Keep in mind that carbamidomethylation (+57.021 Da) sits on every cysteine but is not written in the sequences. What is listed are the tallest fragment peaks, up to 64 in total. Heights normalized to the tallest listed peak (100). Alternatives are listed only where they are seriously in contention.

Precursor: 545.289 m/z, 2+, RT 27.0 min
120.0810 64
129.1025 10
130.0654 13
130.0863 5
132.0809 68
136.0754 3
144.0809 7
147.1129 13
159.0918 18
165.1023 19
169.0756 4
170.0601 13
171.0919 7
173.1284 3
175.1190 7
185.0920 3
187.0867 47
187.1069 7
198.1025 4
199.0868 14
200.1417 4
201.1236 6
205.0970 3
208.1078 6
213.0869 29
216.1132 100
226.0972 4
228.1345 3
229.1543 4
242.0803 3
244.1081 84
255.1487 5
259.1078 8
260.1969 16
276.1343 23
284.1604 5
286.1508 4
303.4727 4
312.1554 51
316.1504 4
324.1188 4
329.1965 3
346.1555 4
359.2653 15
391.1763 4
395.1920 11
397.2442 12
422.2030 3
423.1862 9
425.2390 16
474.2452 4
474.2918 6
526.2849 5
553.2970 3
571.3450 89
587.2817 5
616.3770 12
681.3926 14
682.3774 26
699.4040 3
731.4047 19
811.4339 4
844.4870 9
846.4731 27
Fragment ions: y1 +K = 147.1129; y2 +L = 260.1969; y3 +V = 359.2653; y4 +D = 474.2918; y5 +P = 571.3450; y6 +Q = 699.4040; y7 +F = 846.4731; b2 +GW = 244.1081; b3 +F = 391.1763; y1-H2O = 129.1025; y1-NH3 = 130.0863; y6-H2O = 681.3926; y6-NH3 = 682.3774; b2-H2O = 226.0972; a2 = 216.1132; internal PD-CO = 185.0920; internal PD = 213.0869; internal FQ = 276.1343; internal PDV = 312.1554; internal PDVL = 425.2390; immonium F = 120.0810; immonium W = 159.0918
Candidates, best first:
1) GWFQPDVLK - 0.99
Chemical formula: C53H76N12O13 | Calculated monoisotopic mass: 1088.5655 Da | Bond coverage: 7 of 8 | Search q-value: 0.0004 | Taxon: Homo sapiens | Peptide ends: one end was not made by the enzyme

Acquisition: The sample comes from Homo sapiens. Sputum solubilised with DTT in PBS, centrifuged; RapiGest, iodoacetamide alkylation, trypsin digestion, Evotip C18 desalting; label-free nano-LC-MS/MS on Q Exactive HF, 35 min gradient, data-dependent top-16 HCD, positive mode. The sample: material: sputum. enzyme=trypsin. Spectra were acquired on Q Exactive HF.